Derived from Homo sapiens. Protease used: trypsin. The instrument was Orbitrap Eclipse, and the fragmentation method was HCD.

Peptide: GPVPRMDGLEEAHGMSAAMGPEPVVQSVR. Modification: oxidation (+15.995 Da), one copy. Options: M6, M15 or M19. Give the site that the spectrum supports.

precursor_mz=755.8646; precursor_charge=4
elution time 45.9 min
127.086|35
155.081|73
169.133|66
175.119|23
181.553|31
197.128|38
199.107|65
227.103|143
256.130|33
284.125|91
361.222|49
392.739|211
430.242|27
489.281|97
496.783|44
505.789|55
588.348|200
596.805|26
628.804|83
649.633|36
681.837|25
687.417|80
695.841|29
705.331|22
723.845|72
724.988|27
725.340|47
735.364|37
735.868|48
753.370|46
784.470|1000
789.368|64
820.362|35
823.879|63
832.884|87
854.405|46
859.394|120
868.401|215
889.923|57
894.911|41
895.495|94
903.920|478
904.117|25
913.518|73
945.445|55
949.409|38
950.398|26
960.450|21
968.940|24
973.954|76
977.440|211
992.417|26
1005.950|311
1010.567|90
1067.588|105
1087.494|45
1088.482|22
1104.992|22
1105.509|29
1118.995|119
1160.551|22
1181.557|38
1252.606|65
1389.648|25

The fragment evidence, b16 2+ at 832.884, b17 2+ at 868.401 and b18 2+ at 903.920, agrees with M19 but not with M15. The site that agrees with b14 2+ at 723.845, b16 2+ at 832.884 and b12 at 1252.606 is M19 and not M6. The residue carrying it is M19: GPVPRMDGLEEAHGMSAAM[Oxidation]GPEPVVQSVR.

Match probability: 0.99
Assignments: y7 at 784.470, b18 2+ at 903.920, b20 2+ at 1005.950, b17 2+ at 868.401, y7 2+ at 392.739, b19 2+ at 977.440, y5 at 588.348, int. PE at 227.103, b17-H2O 2+ at 859.394, b22 2+ at 1118.995, y10 at 1067.588, y4 at 489.281, y8-H2O at 895.495, int. GPE at 284.125, y9 at 1010.567, b16 2+ at 832.884, y6 at 687.417, b2 at 155.081, y8 at 913.518, b14 2+ at 723.845, int. PV-CO at 169.133, int. PE-CO at 199.107, b12 at 1252.606, b15 2+ at 789.368, b16-H2O 2+ at 823.879, y9 2+ at 505.789, y3 at 361.222, b7 at 753.370, y9-H2O 2+ at 496.783, b18-H2O 2+ at 894.911, b11 at 1181.557, int. PV at 197.128, b7-H2O at 735.364, a2 at 127.086, b13 at 1389.648, y1 at 175.119